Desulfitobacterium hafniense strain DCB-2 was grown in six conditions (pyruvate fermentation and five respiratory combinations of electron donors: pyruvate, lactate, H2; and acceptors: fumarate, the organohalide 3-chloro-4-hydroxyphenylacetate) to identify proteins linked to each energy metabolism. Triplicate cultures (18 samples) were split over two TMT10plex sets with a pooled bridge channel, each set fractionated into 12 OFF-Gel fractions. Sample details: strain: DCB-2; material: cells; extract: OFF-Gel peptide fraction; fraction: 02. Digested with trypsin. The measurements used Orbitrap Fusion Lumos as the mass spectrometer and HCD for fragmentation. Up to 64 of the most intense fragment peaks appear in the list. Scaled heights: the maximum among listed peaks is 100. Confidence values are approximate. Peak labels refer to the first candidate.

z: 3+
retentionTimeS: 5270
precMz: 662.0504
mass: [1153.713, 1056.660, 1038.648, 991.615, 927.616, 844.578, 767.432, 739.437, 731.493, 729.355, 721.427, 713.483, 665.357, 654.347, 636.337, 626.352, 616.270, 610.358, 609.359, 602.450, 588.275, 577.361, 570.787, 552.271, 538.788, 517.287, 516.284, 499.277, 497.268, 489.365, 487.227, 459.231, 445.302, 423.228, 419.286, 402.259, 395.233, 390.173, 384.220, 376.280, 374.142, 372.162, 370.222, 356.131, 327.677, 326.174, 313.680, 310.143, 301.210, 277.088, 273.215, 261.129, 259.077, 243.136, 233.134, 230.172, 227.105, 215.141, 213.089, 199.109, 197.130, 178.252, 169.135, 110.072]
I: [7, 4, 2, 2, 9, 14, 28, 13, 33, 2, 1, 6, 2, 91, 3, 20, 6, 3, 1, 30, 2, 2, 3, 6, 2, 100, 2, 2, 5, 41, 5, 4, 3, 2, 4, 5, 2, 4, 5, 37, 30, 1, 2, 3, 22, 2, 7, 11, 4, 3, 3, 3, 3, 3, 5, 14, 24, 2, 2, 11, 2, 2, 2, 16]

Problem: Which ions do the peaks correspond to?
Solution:
m/z 376.280: y1
m/z 489.365: y2
m/z 602.450: y3
m/z 731.493: y4
m/z 844.578: y5
m/z 991.615: y6
m/z 609.359: y8(2+)
m/z 301.210: b1
m/z 402.259: b2
m/z 517.287: b3
m/z 654.347: b4
m/z 327.677: b4(2+)
m/z 767.432: b5
m/z 384.220: b5(2+)
m/z 497.268: b7(2+)
m/z 570.787: b8(2+)
m/z 713.483: y4-H2O
m/z 927.616: y6-CH4SO
m/z 1056.660: y7-CH4SO
m/z 1153.713: y8-CH4SO
m/z 577.361: y8-CH4SO(2+)
m/z 499.277: b3-H2O
m/z 636.337: b4-H2O
m/z 273.215: a1
m/z 626.352: a4
m/z 739.437: a5
m/z 199.109: int(PE-CO)
m/z 215.141: int(IE-CO)
m/z 227.105: int(PE)
m/z 233.134: int(M[Oxidation]I-CO)
m/z 243.136: int(IE)
m/z 259.077: int(EM[Oxidation]-H2O)
m/z 261.129: int(M[Oxidation]I)
m/z 277.088: int(EM[Oxidation])
m/z 356.131: int(PEM[Oxidation]-H2O)
m/z 372.162: int(EM[Oxidation]I-H2O)
m/z 374.142: int(PEM[Oxidation])
m/z 390.173: int(EM[Oxidation]I)
m/z 487.227: int(IPEM[Oxidation])
m/z 616.270: int(PEM[Oxidation]IE)
m/z 729.355: int(PEM[Oxidation]IEI)
m/z 110.072: imm H
m/z 230.172: cleaved tag

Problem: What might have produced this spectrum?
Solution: [TMT6plex]-ATDHIPEM[Oxidation]IEIIK[TMT6plex]
Confidence in the match: 0.99